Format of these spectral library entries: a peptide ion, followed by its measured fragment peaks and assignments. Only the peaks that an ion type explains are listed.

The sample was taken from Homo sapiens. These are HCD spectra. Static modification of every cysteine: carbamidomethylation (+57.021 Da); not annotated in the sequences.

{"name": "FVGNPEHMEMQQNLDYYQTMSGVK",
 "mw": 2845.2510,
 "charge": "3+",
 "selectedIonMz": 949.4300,
 "msms": [[120.0809, 60, "F immonium"], [129.1023, 5, "y1-H2O"], [130.0863, 4, "y1-NH3"], [136.0758, 23, "Y immonium"], [147.1130, 7, "y1"], [200.1397, 6, "internal-NL-CO"], [219.1496, 89, "a2"], [228.1348, 5, "internal-NL"], [247.1440, 37, "b2"], [304.1666, 7, "b3"], [356.1942, 6, "internal-QNL"], [390.2350, 34, "y4"], [418.2097, 9, "b4"], [521.2742, 22, "y5"], [622.3251, 46, "y6"], [650.7795, 8, "b11++"], [714.7972, 9, "b12++"], [733.3597, 7, "y7-NH3"], [750.3762, 25, "y7"], [771.8166, 16, "b13++"], [913.4446, 63, "y8"], [1041.4530, 23, "b9"], [1076.5017, 42, "y9"], [1172.4889, 19, "b10"], [1191.5321, 100, "y10"], [1292.0634, 8, "b22-H2O++"], [1300.5381, 26, "b11"], [1304.6085, 19, "y11"], [1418.6785, 21, "y12"], [1529.6766, 7, "y13-NH3"]]}
P(correct): 0.99

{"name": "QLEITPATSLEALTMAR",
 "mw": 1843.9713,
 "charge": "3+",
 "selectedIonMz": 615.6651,
 "msms": [[141.1025, 5, "internal-PA-CO"], [158.0924, 5, "y1-NH3"], [169.0974, 9, "internal-PA"], [173.0925, 3, "internal-AT"], [173.1284, 17, "internal-SL-CO"], [175.1190, 26, "y1"], [197.1286, 26, "internal-IT-H2O"], [201.0870, 4, "internal-EA"], [201.1235, 8, "internal-SL"], [214.1552, 10, "a2"], [215.1392, 15, "internal-IT"], [224.1394, 12, "b2-H2O"], [225.1235, 17, "b2-NH3"], [229.1297, 11, "y2-NH3"], [233.0957, 4, "internal-TM"], [242.1497, 10, "b2"], [243.1336, 19, "internal-LE"], [246.1562, 20, "y2"], [252.1345, 20, "internal-TPA-H2O"], [268.1652, 3, "internal-ALT-H2O"], [270.1449, 12, "internal-TPA"], [286.1767, 3, "internal-ALT"], [314.1718, 4, "internal-LEA"], [330.1655, 3, "internal-SLE"], [353.1818, 15, "b3-H2O"], [354.1640, 15, "b3-NH3"], [360.1698, 6, "y3-NH3"], [371.1923, 12, "b3"], [377.1962, 42, "y3"], [444.2349, 14, "y8-NH3++"], [461.2188, 6, "y4-NH3"], [466.2690, 11, "b4-H2O"], [467.2531, 9, "b4-NH3"], [478.2444, 100, "y4"], [535.2866, 4, "y15+++"], [567.3142, 31, "b5-H2O"], [568.3018, 24, "b5-NH3"], [573.3145, 7, "y5-H2O"], [585.3247, 20, "b5"], [591.3282, 68, "y5"], [599.3032, 10, "internal-PATSLE"], [621.8298, 4, "y12-H2O++"], [644.3534, 7, "y6-H2O"], [662.3652, 100, "y6"], [672.3555, 3, "y13-H2O++"], [735.4028, 9, "b7-H2O"], [753.4124, 7, "b7"], [773.3981, 15, "y7-H2O"], [791.4077, 78, "y7"], [836.4573, 7, "b8-H2O"], [854.4583, 3, "b8"], [887.4655, 4, "y8-NH3"], [904.4918, 13, "y8"], [923.4824, 18, "b9-H2O"], [941.4888, 9, "b9"], [973.5195, 3, "y9-H2O"], [991.5223, 9, "y9"], [1092.5642, 4, "y10"]]}
P(correct): 0.99